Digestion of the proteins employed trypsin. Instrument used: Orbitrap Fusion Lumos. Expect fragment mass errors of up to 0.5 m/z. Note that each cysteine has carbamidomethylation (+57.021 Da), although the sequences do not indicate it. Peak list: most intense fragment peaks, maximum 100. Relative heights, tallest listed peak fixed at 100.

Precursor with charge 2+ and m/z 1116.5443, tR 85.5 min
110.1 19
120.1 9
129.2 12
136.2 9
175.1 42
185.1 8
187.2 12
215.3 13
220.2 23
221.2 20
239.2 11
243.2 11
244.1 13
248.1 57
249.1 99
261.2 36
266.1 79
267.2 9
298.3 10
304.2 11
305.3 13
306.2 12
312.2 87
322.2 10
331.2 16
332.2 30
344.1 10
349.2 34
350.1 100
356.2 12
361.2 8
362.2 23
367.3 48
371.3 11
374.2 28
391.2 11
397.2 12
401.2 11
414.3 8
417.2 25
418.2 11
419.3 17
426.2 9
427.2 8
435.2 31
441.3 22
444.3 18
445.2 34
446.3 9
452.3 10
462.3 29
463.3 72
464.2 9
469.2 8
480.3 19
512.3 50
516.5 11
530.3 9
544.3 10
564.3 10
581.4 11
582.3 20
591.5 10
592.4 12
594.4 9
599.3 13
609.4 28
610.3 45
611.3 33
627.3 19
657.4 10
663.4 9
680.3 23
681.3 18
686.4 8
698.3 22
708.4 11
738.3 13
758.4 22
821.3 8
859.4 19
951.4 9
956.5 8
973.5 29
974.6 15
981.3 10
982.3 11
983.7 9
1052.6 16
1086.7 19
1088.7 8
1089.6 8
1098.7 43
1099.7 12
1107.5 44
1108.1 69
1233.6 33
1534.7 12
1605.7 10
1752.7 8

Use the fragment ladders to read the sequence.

Charge 2+ and m/z 1116.5443 put the neutral mass of the precursor at 2231.074 Da.

y ions: C-terminus first, starting mass water plus a proton (19.018):
y1 175.1: +156.1 = R
y2 312.2: +137.1 = H
y3 441.3: +129.1 = E
y4 512.3: +71.0 = A
y6 758.4: +246.1 = perhaps D + M, or F + V, or M(+15.99) + V (order unknown)
y7 859.4: +101.0 = T
y8 973.5: +114.1 = N
y9 1086.7: +113.2 = L/I
y10 1233.6: +146.9 = F
y 1534.7: +301.1 = perhaps D + W (order unknown)
y 1605.7: +71.0 = A
MH+ minus the last y ion: 626.4 = a gap, not read here

Reading the b ions from the N-terminus, with a proton (1.007) as the start:
b2 266.1: +265.1 = perhaps H + K/Q (order unknown)
b3 367.3: +101.2 = T
b4 480.3: +113.0 = L/I
b5 627.3: +147.0 = F
b6 698.3: +71.0 = A

Result: [265.1 Da]TLFA[301.1 Da]FLNT[246.1 Da]AEHR, incomplete where a mass is shown. I and L are not distinguished.

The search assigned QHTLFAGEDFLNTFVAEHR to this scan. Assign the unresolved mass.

QH accounts for the 265.1 gap (calc. 265.117).
GED accounts for the 301.1 gap (calc. 301.091).
FV accounts for the 246.1 gap (calc. 246.137).
Calculated mass 2231.076 Da; observed 2231.074 Da.

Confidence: very strong
Fragment assignments: 110.1 = imm H; 120.1 = imm F; 175.1 = y1; 248.1 = b2-H2O; 249.1 = b2-NH3; 266.1 = b2; 312.2 = y2; 349.2 = b3-H2O; 350.1 = b3-NH3; 367.3 = b3; 441.3 = y3; 452.3 = a4; 462.3 = b4-H2O; 463.3 = b4-NH3; 464.2 = b4-NH3 M+1; 480.3 = b4; 512.3 = y4; 599.3 = a5; 609.4 = b5-H2O; 610.3 = b5-NH3; 627.3 = b5; 680.3 = b6-H2O; 698.3 = b6; 738.3 = b7-NH3; 758.4 = y6; 859.4 = y7; 973.5 = y8; 974.6 = y8 M+1; 982.3 = b9-NH3; 1052.6 = y18^2; 1086.7 = y9; 1107.5 = prec-H2O^2; 1233.6 = y10; 1534.7 = y13; 1605.7 = y14